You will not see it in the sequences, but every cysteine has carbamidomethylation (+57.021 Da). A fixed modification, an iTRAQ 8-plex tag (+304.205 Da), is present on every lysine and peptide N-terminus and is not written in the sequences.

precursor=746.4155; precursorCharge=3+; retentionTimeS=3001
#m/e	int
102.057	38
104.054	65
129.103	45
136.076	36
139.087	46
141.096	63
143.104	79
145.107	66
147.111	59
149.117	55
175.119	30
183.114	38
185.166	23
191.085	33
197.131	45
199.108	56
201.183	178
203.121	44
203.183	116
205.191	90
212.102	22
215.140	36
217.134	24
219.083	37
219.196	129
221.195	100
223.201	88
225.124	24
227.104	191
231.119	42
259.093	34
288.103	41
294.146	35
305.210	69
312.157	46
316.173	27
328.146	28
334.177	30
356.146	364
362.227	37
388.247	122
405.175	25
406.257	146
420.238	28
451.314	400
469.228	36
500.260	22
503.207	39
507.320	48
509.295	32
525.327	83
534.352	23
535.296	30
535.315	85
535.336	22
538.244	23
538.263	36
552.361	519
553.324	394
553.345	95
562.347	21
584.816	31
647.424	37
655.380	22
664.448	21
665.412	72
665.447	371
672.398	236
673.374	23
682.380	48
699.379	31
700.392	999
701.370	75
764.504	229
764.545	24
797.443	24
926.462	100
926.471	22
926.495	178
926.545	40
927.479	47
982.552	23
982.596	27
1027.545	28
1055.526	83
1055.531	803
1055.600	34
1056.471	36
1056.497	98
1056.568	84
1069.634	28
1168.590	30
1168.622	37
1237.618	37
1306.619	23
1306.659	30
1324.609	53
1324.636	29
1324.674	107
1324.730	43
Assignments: 104.054 is immonium M, 199.108 is PE-CO internal, 215.140 is LT internal, 227.104 is PE internal, 259.093 is EE internal, 305.210 is whole tag, 356.146 is PEE internal, 405.175 is SSMV internal, 406.257 is b1, 451.314 is y1, 469.228 is PEEI internal, 503.207 is FPEE internal, 525.327 is a2, 534.352 is y2-H2O, 535.315 is y7++, 535.336 is y2-NH3, 552.361 is y2, 553.324 is b2, 647.424 is y3-H2O, 665.447 is y3, 672.398 is a3, 682.380 is b3-H2O, 700.392 is b3, 764.504 is y4, 797.443 is b4, 926.495 is b5, 982.596 is y6, 1055.531 is b6, 1069.634 is y7, 1168.622 is b7, 1237.618 is b8-H2O, 1324.674 is b9-H2O
What it could be:
1. TFFPEEISSMVLTK, firm, 99%
Modifications: only the fixed ones
Elemental formula: C89[13C]14H165N21[15N]2O29S
Theoretical neutral mass: 2236.2275 Da
Precursor error: -1.2 ppm
Share of listed intensity explained: 63%
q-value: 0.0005
Species: Felis catus
Measured neutral mass: 2236.225 Da

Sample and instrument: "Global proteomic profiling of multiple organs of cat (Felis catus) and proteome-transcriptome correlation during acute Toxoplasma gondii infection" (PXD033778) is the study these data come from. Source species: Felis catus. Conditions of this sample: time: 7 days post-infection. For digestion, trypsin was used. What were the spectra measured on? TripleTOF 5600.